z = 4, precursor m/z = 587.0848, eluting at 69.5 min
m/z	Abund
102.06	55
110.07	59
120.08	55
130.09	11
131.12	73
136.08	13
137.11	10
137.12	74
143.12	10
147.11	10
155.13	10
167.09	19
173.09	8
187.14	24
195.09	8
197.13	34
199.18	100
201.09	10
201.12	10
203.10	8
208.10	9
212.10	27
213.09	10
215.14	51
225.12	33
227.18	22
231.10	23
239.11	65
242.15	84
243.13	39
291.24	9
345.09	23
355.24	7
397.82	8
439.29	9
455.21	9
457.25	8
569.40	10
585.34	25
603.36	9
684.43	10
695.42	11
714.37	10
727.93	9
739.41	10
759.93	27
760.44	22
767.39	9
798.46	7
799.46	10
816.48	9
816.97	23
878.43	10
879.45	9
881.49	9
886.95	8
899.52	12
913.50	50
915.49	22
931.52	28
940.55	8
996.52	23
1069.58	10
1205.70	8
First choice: LQLETEIEALK(+8)EELLFM(ox)K(+8)K(+8) - 0.99
Elemental formula: C87[13C]18H177N17[15N]6O33S; Calculated mass: 2344.3026 Da; Backbone bonds with an ion: 12 of 18; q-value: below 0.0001; Measured neutral mass: 2344.310 Da; Stretches of unproven order: L1-Q2, T5-E6, A9-L10, E13-L15, F16-M17
Identified fragments:
y1	155.13
y2	291.24
y4	585.34
y7	940.55
y8	1069.58
y9	1205.70
y9(2+)	603.36
y11(2+)	695.42
y12(2+)	759.93
y13(2+)	816.48
y15(2+)	931.52
b2	242.15
b3	355.24
b6	714.37
y1-18	137.12
y12-64(2+)	727.93
y15-64(2+)	899.52
b2-17	225.12
Imm-E	102.06
Imm-F	120.08

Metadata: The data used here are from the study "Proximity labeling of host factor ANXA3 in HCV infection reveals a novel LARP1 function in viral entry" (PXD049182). Conditions of this sample: organism: Homo sapiens; hepatitis C virus; strain: Huh7.5; material: cell lysate streptavidin pull-down; extract: biotinylated proteins, streptavidin enrichment, in-gel trypsin digest. Protein cleavage by trypsin. For these measurements the instrument was Q Exactive and fragmentation was done by HCD.